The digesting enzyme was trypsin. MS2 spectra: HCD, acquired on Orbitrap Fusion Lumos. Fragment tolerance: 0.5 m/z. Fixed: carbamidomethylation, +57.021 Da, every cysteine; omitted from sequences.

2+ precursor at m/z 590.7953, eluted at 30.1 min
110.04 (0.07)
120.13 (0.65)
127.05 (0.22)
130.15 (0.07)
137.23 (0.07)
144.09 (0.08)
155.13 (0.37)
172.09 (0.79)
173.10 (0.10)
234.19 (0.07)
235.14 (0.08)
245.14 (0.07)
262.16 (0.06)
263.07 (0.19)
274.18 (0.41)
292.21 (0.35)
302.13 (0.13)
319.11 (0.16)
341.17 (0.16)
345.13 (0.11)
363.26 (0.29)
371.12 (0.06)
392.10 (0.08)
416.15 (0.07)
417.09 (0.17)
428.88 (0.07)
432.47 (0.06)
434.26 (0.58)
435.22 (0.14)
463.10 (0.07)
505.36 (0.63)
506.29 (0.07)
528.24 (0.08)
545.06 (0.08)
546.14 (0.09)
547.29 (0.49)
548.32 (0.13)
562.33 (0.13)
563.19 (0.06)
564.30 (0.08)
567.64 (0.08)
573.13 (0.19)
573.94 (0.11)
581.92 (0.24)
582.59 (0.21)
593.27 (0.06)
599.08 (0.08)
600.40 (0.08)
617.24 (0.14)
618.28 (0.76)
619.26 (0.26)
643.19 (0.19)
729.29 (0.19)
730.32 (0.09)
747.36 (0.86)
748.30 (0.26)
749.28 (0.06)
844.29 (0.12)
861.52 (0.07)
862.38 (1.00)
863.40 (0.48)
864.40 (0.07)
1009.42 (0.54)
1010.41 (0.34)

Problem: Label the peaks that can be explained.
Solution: y1 +K[+8.0142] 155.13, y2 +H 292.21, y3 +A 363.26, y4 +A 434.26, y5 +L 547.29, y6 +A 618.28, y8 +DE 862.38, y9 +F 1009.42, y9^2 505.36, y10^2 +N 562.33, b2 +GN 172.09, b3 +F 319.11, b5 +DE 563.19, y1-18 137.23, y3-18 345.13, y6-18 600.40, b3-17 302.13, b4-18 416.15, b4-17 417.09, b5-17 546.14, b6-17 617.24, b7-18 729.29, a2 144.09, y2-18 or y5^2 274.18, y7 or b7 747.36, p-18^2 581.92, immonium H 110.04, immonium F 120.13, y4+i 435.22, y5+i 548.32, y6+i 619.26, y8+i 863.40, y9+i 1010.41

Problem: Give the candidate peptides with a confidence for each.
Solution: GNFDEALAAHK[+8.0142]
How sure: 99%
Also possible: none close

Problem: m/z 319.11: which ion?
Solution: That peak, m/z 319.11, is b3: the first 3 residues (GNF), charge 1+.

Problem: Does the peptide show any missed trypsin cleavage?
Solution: No, none.

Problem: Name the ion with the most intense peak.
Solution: Identity of m/z 862.38: y8 - the last 8 residues (DEALAAHK), charge 1+.